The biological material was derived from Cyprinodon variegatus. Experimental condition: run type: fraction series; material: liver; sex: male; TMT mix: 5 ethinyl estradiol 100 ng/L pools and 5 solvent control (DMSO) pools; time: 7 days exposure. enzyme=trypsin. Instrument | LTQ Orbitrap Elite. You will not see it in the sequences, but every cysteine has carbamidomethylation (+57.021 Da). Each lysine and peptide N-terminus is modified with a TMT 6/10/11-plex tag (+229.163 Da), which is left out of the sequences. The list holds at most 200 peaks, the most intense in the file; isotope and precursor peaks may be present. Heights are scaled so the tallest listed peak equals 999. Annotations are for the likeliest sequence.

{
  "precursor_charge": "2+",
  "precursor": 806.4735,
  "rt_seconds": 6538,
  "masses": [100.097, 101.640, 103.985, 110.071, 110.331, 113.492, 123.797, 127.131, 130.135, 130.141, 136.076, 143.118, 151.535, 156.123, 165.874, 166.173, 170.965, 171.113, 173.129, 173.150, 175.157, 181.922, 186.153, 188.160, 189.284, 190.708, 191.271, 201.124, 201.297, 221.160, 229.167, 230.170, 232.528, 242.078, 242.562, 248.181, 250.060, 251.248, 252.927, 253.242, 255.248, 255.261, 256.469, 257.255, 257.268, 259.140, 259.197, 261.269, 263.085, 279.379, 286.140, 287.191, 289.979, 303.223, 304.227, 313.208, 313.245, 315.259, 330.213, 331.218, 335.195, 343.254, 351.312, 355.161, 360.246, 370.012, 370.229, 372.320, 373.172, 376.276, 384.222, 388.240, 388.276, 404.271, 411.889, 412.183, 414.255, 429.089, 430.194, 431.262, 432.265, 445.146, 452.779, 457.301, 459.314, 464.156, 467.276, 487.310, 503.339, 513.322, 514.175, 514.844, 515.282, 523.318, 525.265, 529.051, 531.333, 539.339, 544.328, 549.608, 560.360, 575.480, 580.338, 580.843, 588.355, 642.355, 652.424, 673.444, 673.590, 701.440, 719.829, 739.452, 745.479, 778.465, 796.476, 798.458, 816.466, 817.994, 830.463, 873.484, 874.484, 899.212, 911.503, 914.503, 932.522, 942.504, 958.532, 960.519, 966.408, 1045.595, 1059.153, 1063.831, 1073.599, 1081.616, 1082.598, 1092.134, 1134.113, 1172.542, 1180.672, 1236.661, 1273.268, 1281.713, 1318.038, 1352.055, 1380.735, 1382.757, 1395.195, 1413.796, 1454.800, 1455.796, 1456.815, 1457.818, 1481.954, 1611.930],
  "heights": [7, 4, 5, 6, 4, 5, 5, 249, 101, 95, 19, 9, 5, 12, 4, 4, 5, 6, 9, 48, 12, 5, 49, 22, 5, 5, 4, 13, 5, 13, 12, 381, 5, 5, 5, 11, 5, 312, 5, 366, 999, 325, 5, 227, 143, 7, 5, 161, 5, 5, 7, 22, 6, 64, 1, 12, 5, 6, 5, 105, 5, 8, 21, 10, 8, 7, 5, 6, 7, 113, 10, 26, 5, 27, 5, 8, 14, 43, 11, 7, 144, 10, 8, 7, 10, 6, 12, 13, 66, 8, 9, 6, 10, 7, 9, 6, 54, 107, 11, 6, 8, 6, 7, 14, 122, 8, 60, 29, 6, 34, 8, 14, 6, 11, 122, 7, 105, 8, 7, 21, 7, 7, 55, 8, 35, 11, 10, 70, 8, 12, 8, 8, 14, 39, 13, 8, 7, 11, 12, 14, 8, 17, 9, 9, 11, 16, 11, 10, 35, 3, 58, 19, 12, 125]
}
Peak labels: 376.276 (y1 +K), 539.339 (y2 +Y), 652.424 (y3 +L), 739.452 (y4 +S), 796.476 (y5 +G), 911.503 (y6 +D), 1081.616 (y8 +GI), 1180.672 (y9 +V), 331.218 (b1 +T), 432.265 (b2 +T), 531.333 (b3 +V), 588.355 (b4 +G), 701.440 (b5 +I), 816.466 (b6 +D), 873.484 (b7 +G), 960.519 (b8 +S), 1073.599 (b9 +L), 1236.661 (b10 +Y), 778.465 (y5-H2O), 414.255 (b2-H2O), 513.322 (b3-H2O), 798.458 (b6-H2O), 942.504 (b8-H2O), 303.223 (a1), 404.271 (a2), 503.339 (a3), 560.360 (a4), 673.444 (a5), 932.522 (a8), 1611.930 (parent), 286.140 (int. GID), 373.172 (int. IDGS), 136.076 (immonium Y), 230.170 (intact tag), 127.131 (tag reporter), 130.135 (tag reporter), 130.141 (tag reporter), 304.227 (a1 13C), 874.484 (b7 13C)
Best candidate: TTVGIDGSLYK
Match probability: 99%
Modifications: only the fixed ones
Molecular formula: C67[13C]8H124N14[15N]2O22
Intensity explained: 41%
Backbone bonds with an ion: 10 of 10
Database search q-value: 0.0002
Measured neutral mass: 1610.932 Da